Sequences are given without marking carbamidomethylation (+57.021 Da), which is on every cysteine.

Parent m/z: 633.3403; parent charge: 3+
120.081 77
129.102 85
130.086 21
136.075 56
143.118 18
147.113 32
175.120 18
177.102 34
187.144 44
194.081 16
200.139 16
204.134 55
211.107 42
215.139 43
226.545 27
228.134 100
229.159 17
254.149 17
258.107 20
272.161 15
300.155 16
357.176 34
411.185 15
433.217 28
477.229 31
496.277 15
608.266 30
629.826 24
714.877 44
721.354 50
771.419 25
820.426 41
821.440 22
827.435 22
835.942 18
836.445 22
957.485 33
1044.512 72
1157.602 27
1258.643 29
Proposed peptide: VQELGLTISHVLMGSEGK
Conf.: 0.99
PTMs: none | Chemical formula: C82H140N22O27S | Calculated mass: 1896.9979 Da | Error: +0.6 ppm | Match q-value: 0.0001 | Protein: Probable septum site-determining protein MinC (minC, H9UD30) | Taxon: Fervidobacterium pennivorans | Stretches of unproven order: V1-Q2, G5-L6, G14-E16
Marked peaks:
120.081 77 n/a
129.102 85 y1-H2O
130.086 21 y1-NH3
136.075 56 n/a
143.118 18 n/a
147.113 32 y1
175.120 18 n/a
177.102 34 n/a
187.144 44 internal-LT-CO
194.081 16 n/a
200.139 16 a2
204.134 55 y2
211.107 42 b2-NH3
215.139 43 internal-LT
226.545 27 n/a
228.134 100 b2
229.159 17 n/a
254.149 17 internal-GLT-H2O
258.107 20 internal-QE
272.161 15 internal-GLT
300.155 16 internal-ELG
357.176 34 b3
411.185 15 n/a
433.217 28 n/a
477.229 31 y5
496.277 15 n/a
608.266 30 y6
629.826 24 y12^2
714.877 44 y14^2
721.354 50 y7
771.419 25 y15^2
820.426 41 y8
821.440 22 n/a
827.435 22 y16-NH3^2
835.942 18 y16^2
836.445 22 y16^2 isotope
957.485 33 y9
1044.512 72 y10
1157.602 27 y11
1258.643 29 y12

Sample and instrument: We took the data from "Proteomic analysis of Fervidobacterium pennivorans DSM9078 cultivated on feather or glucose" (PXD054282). Organism: Fervidobacterium pennivorans DSM 9078. Experimental condition: strain: DSM 9078; genome: CP003260. The protein sample was treated with trypsin for digestion. Run on Orbitrap Exploris 480.